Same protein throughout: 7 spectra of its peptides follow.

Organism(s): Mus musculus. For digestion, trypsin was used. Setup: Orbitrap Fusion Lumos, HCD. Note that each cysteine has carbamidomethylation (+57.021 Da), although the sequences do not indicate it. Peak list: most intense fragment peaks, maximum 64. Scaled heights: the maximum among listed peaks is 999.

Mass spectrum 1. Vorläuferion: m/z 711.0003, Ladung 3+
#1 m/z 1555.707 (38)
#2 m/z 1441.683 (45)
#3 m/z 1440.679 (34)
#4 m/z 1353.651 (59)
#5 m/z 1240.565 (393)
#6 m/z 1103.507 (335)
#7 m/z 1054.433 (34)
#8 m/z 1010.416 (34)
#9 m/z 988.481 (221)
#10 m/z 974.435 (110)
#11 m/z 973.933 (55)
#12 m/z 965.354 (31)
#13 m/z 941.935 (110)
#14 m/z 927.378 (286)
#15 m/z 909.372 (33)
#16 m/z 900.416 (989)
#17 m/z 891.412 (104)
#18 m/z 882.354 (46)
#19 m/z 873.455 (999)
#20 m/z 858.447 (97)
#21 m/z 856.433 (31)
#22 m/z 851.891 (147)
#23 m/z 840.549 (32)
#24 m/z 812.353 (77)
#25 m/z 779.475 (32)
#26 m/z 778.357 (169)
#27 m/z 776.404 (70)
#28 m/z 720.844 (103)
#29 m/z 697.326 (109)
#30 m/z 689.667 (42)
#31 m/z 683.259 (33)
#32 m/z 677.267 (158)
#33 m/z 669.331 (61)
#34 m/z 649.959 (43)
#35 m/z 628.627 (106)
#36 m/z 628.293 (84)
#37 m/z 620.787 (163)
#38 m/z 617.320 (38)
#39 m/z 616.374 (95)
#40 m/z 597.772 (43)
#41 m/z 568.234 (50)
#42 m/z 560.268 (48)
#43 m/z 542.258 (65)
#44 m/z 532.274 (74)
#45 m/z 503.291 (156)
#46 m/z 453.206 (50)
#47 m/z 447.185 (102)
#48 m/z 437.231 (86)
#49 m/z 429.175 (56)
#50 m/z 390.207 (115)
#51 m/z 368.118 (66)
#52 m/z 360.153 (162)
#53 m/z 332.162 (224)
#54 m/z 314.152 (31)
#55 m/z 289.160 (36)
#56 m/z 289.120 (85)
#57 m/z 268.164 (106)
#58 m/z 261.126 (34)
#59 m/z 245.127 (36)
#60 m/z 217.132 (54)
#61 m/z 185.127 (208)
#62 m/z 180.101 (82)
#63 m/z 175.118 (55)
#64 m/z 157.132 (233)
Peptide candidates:
- ALM[+15.9949]PFDSLHDDPCLLTNR, probability 99%
Labelled peaks: a2 157.132 | y1 175.118 | b2 185.127 | int PF-CO 217.132 | int PF 245.127 | int LM[+15.9949] 261.126 | b3-CH4SO 268.164 | y2 289.160 | b3-H2O 314.152 | b3 332.162 | int PFD 360.153 | int HDD 368.118 | y3 390.207 | y7^2+ 437.231 | int PFDS 447.185 | int DSLH 453.206 | y4 503.291 | int PFDSL 560.268 | y5 616.374 | y10^2+ 620.787 | parent-CH4SO^3+ 689.667 | int PFDSLH 697.326 | y12^2+ 720.844 | y6 776.404 | y13^2+ 778.357 | y14^2+ 851.891 | y7-NH3 856.433 | y7 873.455 | y15^2+ 900.416 | y16-CH4SO^2+ 941.935 | y16^2+ 973.933 | y16^2+ isotope 974.435 | y8 988.481 | y9 1103.507 | y10 1240.565 | y11 1353.651 | y12 1440.679 | y12 isotope 1441.683 | y13 1555.707

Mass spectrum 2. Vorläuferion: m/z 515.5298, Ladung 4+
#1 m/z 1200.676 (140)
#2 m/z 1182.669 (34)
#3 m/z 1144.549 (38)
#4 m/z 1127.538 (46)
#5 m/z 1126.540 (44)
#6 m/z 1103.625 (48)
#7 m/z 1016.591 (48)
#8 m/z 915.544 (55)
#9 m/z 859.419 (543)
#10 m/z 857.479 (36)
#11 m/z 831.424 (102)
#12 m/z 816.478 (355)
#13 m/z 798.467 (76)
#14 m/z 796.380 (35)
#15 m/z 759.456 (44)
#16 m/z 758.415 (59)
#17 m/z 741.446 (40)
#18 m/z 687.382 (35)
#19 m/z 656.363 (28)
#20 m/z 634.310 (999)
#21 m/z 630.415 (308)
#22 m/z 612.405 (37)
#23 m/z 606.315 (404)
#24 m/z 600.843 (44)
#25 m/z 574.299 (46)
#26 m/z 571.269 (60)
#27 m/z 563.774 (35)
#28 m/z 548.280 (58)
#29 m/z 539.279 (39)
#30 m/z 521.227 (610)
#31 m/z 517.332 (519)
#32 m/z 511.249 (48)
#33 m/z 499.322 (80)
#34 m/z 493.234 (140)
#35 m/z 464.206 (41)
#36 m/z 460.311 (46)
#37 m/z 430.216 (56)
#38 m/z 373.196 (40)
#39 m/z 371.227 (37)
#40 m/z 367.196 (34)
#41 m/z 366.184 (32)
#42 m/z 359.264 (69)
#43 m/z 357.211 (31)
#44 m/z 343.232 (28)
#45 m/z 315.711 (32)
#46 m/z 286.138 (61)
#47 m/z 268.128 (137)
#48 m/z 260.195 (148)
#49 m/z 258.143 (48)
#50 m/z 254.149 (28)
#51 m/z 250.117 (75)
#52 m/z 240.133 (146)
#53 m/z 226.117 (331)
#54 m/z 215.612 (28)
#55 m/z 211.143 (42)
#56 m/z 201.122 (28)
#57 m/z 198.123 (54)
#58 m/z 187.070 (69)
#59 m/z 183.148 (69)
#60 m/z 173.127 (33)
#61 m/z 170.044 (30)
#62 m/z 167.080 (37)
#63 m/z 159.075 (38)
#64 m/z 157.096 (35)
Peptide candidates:
- RFCGLPQPSTVGELGTVLK, probability 99%
Labelled peaks: int VG 157.096 | int GT 159.075 | int TV-CO 173.127 | int LP-CO 183.148 | int GE 187.070 | int PQ-CO 198.123 | int TV 201.122 | int LP 211.143 | int PQ 226.117 | int TVG-H2O 240.133 | int TVG 258.143 | y2 260.195 | int PST-H2O 268.128 | int PST 286.138 | y6^2+ 315.711 | y3 359.264 | b6^2+ 366.184 | y7-H2O^2+ 371.227 | b7^2+ 430.216 | y4 460.311 | b3 464.206 | a4 493.234 | y5-H2O 499.322 | int PQPST 511.249 | y5 517.332 | b4 521.227 | b10-H2O^2+ 563.774 | int PSTVGE 571.269 | y12^2+ 600.843 | a5 606.315 | y6-H2O 612.405 | y6 630.415 | b5 634.310 | y13-NH3^2+ 656.363 | y7-H2O 741.446 | y7 759.456 | y8-H2O 798.467 | y8 816.478 | a7 831.424 | b7 859.419 | y9 915.544 | y10 1016.591 | y11 1103.625 | b10-H2O 1126.540 | b10-H2O isotope 1127.538 | b10 1144.549 | y12-H2O 1182.669 | y12 1200.676

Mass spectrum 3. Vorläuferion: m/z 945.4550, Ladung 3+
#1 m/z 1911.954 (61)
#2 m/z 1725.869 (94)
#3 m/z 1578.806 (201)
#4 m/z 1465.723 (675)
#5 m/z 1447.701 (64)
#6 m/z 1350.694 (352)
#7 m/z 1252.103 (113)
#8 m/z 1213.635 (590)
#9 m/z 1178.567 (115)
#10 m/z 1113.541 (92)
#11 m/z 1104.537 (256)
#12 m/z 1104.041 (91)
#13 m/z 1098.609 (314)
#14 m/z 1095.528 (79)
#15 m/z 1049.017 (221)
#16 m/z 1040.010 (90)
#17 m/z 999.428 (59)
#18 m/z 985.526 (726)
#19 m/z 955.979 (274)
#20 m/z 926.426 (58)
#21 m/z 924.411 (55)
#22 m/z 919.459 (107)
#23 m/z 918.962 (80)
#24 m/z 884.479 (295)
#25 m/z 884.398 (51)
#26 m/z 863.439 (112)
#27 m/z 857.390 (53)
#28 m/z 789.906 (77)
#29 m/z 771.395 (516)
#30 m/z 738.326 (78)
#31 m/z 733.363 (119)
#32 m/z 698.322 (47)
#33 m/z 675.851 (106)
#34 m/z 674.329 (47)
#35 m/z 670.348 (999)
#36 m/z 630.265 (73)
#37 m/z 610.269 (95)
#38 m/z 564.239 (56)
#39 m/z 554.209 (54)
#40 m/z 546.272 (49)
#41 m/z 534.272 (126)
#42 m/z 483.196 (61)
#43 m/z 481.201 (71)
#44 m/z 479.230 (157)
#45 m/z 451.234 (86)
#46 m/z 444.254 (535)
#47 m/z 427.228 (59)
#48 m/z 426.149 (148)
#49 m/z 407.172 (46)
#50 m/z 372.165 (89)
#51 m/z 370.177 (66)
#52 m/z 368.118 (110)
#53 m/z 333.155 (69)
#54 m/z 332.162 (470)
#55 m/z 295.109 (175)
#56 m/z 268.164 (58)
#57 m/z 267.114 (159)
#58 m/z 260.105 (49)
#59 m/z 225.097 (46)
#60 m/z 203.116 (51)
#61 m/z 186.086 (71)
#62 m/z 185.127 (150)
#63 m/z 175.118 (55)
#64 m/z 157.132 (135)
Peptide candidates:
- ALM[+15.9949]FMQWGQFLDHDITLTPEPATR, probability 99%
Labelled peaks: a2 157.132 | y1 175.118 | b2 185.127 | int GQ 186.086 | int MQ 260.105 | int M[+15.9949]F-CO 267.114 | b3-CH4SO 268.164 | int M[+15.9949]F 295.109 | b3 332.162 | int GQF 333.155 | int DHD 368.118 | int QWG 372.165 | int FMQ 407.172 | int M[+15.9949]FM 426.149 | y4-NH3 427.228 | y4 444.254 | a4 451.234 | b4 479.230 | int LDHD 481.201 | b5-CH4SO 546.272 | int M[+15.9949]FMQ 554.209 | b5 610.269 | y6 670.348 | b6-CH4SO 674.329 | y12^2+ 675.851 | y13^2+ 733.363 | b6 738.326 | y7 771.395 | y14^2+ 789.906 | y15^2+ 863.439 | y8 884.479 | y16-NH3^2+ 918.962 | y16-NH3^2+ isotope 919.459 | b7 924.411 | y17^2+ 955.979 | y9 985.526 | y18-H2O^2+ 1040.010 | y18^2+ 1049.017 | y10 1098.609 | y19-H2O^2+ 1104.041 | y19-NH3^2+ 1104.537 | y20^2+ 1178.567 | y11 1213.635 | y21^2+ 1252.103 | y12 1350.694 | y13-H2O 1447.701 | y13 1465.723 | y14 1578.806 | y15 1725.869

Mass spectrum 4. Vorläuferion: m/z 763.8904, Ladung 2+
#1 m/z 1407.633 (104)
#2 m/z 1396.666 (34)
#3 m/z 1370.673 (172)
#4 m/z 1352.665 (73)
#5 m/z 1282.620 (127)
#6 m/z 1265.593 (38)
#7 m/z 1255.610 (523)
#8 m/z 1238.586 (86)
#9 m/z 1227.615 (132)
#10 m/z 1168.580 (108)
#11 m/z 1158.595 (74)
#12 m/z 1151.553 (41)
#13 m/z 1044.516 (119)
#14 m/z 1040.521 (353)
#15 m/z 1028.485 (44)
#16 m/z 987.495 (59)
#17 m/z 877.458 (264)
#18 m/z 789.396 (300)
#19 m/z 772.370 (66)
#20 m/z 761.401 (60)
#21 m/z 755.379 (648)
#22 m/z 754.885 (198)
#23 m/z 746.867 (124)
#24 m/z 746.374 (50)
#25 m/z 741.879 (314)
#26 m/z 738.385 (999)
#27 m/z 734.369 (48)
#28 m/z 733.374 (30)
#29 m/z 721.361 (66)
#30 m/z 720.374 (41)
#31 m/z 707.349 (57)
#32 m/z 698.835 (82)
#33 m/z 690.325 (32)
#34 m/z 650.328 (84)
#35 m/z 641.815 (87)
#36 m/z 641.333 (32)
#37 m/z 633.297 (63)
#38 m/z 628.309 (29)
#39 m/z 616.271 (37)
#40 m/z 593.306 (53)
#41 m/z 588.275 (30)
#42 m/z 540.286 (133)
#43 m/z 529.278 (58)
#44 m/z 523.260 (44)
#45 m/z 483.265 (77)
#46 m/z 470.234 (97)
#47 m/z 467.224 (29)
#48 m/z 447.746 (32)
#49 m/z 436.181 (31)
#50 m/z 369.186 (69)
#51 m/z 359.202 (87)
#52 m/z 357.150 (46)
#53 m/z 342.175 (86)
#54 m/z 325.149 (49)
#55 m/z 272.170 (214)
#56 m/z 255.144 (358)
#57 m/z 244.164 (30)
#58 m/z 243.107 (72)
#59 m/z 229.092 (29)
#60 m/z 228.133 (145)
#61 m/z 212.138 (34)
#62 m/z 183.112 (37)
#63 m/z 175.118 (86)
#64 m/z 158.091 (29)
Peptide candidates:
- LNNQYRPTGPNPR, probability 99%
Labelled peaks: y1-NH3 158.091 | y1 175.118 | b2 228.133 | int NN 229.092 | int NQ 243.107 | y2-NH3 255.144 | y2 272.170 | b3-NH3 325.149 | b3 342.175 | int NNQ 357.150 | y3-NH3 369.186 | y8^2+ 447.746 | int PTGPN 467.224 | b4 470.234 | y4 483.265 | y5-NH3 523.260 | y9^2+ 529.278 | y5 540.286 | y10^2+ 593.306 | b5-NH3 616.271 | b11^2+ 628.309 | b5 633.297 | y6 641.333 | y11-NH3^2+ 641.815 | y11^2+ 650.328 | y12-NH3^2+ 698.835 | y12^2+ 707.349 | y7-H2O 720.374 | y7-NH3 721.361 | y7 738.385 | parent-H2O^2+ 754.885 | parent-NH3^2+ 755.379 | a6 761.401 | b6-NH3 772.370 | b6 789.396 | y8-NH3 877.458 | b8 987.495 | y9-NH3 1040.521 | b9 1044.516 | y10-NH3 1168.580 | a11 1227.615 | b11-NH3 1238.586 | b11 1255.610 | y11-NH3 1282.620 | b12 1352.665 | y12-NH3 1396.666

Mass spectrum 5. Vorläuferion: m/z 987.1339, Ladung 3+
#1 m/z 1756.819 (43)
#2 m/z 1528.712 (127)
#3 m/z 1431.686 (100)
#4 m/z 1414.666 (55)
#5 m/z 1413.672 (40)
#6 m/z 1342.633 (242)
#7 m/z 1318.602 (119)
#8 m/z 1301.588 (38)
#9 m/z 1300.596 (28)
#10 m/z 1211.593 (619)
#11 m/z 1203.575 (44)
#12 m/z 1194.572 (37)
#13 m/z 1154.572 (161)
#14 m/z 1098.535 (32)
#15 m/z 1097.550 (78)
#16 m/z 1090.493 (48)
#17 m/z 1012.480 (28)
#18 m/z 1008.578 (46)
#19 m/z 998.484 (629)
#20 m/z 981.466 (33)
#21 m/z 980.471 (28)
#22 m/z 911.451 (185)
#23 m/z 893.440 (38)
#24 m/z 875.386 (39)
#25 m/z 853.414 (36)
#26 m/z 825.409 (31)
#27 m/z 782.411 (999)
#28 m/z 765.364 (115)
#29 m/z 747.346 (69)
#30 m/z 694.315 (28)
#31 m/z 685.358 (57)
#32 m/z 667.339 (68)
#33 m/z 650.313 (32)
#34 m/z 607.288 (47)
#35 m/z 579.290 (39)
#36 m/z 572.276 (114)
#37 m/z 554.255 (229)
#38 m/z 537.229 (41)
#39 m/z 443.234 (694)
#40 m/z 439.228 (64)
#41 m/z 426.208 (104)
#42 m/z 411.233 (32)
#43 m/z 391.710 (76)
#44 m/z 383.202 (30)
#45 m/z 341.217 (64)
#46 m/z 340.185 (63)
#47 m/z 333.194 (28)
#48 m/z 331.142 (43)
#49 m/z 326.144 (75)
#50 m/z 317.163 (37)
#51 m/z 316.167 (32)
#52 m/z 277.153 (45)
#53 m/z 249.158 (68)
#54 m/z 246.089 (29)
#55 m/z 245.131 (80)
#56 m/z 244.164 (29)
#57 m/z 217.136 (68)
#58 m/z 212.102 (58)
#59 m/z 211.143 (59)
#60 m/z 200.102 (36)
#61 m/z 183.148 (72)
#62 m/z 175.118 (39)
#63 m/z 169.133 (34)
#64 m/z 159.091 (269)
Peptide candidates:
- LMAQYGTPNNIDIWMGGVSEPLEPNGR, probability 99%
Labelled peaks: imm. W 159.091 | y1 175.118 | int PL-CO 183.148 | int AQ 200.102 | int PL 211.143 | int PN 212.102 | a2 217.136 | b2 245.131 | int MGG 246.089 | b3 316.167 | int PNN 326.144 | int MAQ 331.142 | int EPL 340.185 | y7^2+ 391.710 | y4-NH3 426.208 | int PNNI 439.228 | y4 443.234 | int PNNID 554.255 | y5 572.276 | a5 579.290 | b5 607.288 | int PNNIDI 667.339 | y6 685.358 | b7-H2O 747.346 | y7 782.411 | y8-H2O 893.440 | y8 911.451 | y9-H2O 980.471 | parent-NH3^3+ 981.466 | y9 998.484 | b10 1090.493 | y10 1097.550 | y11 1154.572 | y12-NH3 1194.572 | b11 1203.575 | y12 1211.593 | b12-H2O 1300.596 | b12-H2O isotope 1301.588 | b12 1318.602 | y13 1342.633 | b13-H2O 1413.672 | b13-NH3 1414.666 | b13 1431.686 | y14 1528.712 | y16 1756.819

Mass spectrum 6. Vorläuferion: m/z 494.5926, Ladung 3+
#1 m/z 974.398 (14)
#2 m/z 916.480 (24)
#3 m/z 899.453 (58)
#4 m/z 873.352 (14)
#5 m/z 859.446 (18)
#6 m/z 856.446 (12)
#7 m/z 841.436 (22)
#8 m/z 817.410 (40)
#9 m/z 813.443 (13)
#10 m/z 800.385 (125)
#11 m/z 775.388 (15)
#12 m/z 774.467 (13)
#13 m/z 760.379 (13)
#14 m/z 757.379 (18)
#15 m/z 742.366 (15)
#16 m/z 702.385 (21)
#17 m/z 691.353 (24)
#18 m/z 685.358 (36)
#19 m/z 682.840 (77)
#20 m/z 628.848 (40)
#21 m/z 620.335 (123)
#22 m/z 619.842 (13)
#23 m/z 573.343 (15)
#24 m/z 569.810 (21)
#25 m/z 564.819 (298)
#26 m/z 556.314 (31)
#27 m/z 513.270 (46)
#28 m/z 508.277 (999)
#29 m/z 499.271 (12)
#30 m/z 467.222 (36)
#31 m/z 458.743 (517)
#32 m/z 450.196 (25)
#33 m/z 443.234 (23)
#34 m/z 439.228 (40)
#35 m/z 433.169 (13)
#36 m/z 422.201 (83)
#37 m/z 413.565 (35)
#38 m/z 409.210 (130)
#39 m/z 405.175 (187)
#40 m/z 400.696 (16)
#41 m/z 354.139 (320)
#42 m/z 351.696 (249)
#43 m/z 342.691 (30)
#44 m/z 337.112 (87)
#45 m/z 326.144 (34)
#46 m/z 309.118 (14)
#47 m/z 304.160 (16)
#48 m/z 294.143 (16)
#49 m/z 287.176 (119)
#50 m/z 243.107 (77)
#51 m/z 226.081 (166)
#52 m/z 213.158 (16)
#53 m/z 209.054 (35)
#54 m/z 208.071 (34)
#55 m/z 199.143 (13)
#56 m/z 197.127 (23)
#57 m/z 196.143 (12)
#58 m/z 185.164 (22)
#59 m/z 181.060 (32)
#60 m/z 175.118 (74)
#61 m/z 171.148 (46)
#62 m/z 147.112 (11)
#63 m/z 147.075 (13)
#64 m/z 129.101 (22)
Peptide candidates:
- [-17.0265]-QNQIVVDEIRER, probability 99%
Labelled peaks: int VV-CO 171.148 | y1 175.118 | int IV-CO 185.164 | int VV 199.143 | b2-H2O 208.071 | b2-NH3 209.054 | int IV 213.158 | b2 226.081 | int NQ 243.107 | y4^2+ 287.176 | y2 304.160 | a3 326.144 | b3-NH3 337.112 | y5-H2O^2+ 342.691 | y5^2+ 351.696 | b3 354.139 | y6-NH3^2+ 400.696 | y6^2+ 409.210 | a4 439.228 | y3-NH3 443.234 | b4-NH3 450.196 | y7^2+ 458.743 | b4 467.222 | y8-H2O^2+ 499.271 | y8^2+ 508.277 | y4-NH3 556.314 | y9^2+ 564.819 | y4 573.343 | y10-H2O^2+ 619.842 | y10-NH3^2+ 620.335 | y10^2+ 628.848 | y5-NH3 685.358 | y5 702.385 | y6-NH3 800.385 | y6 817.410 | y7-NH3 899.453 | y7 916.480

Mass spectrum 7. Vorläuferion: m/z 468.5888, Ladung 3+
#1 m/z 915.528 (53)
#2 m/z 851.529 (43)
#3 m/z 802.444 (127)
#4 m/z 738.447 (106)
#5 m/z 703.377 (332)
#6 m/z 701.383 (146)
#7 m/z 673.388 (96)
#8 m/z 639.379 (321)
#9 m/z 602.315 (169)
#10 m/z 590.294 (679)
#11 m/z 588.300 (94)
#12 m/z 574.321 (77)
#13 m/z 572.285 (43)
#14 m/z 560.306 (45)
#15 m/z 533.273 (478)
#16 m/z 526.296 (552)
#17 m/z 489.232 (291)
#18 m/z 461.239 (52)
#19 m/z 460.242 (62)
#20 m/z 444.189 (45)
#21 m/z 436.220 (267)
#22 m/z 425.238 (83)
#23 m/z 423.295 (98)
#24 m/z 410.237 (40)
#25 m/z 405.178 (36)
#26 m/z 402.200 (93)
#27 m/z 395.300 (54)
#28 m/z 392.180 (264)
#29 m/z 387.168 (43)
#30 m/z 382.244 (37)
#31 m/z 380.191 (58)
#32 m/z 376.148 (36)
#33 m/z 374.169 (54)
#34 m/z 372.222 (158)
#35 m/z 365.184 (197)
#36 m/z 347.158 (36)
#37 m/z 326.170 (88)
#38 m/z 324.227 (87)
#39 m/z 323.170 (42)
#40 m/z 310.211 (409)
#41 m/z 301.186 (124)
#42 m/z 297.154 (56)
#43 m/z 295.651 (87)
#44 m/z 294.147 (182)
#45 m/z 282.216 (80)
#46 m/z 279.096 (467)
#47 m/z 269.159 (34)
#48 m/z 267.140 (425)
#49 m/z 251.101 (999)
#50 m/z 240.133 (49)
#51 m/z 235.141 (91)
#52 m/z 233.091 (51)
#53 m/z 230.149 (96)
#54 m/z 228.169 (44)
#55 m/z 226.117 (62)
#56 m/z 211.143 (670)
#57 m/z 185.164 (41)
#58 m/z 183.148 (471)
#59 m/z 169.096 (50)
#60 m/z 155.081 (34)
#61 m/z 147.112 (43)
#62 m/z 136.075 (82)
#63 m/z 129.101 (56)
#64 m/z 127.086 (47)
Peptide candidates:
- DYLPLVLGPAAM[+15.9949]K, probability 99%
Labelled peaks: int GP-CO 127.086 | y1-H2O 129.101 | imm. Y 136.075 | y1 147.112 | int GP 155.081 | int PA 169.096 | int LP-CO 183.148 | int LP 211.143 | int GPA 226.117 | y2-CH4SO 230.149 | y5-CH4SO^2+ 235.141 | int PAA 240.133 | a2 251.101 | y5^2+ 267.140 | b2 279.096 | y2 294.147 | y6^2+ 295.651 | int GPAA 297.154 | y3-CH4SO 301.186 | int PLV 310.211 | int LPL 324.227 | y3 365.184 | y4-CH4SO 372.222 | b3-H2O 374.169 | int PAAM[+15.9949] 387.168 | b3 392.180 | int LPLV 423.295 | y4 436.220 | a4 461.239 | b4 489.232 | y6-CH4SO 526.296 | y5 533.273 | a5 574.321 | y6 590.294 | b5 602.315 | y7-CH4SO 639.379 | a6 673.388 | b6 701.383 | y7 703.377 | y8-CH4SO 738.447 | y8 802.444 | y9-CH4SO 851.529 | y9 915.528

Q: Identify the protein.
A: Myeloperoxidase (Mpo, P11247).

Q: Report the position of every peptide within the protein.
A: ALMFMQWGQFLDHDITLTPEPATR (223-246), ALMPFDSLHDDPCLLTNR (349-366), DYLPLVLGPAAMK (435-447), LNNQYRPTGPNPR (486-498), QNQIVVDEIRER (534-545), RFCGLPQPSTVGELGTVLK (578-596), LMAQYGTPNNIDIWMGGVSEPLEPNGR (604-630).

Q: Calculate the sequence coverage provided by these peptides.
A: 18% of the sequence (126 out of 718 residues).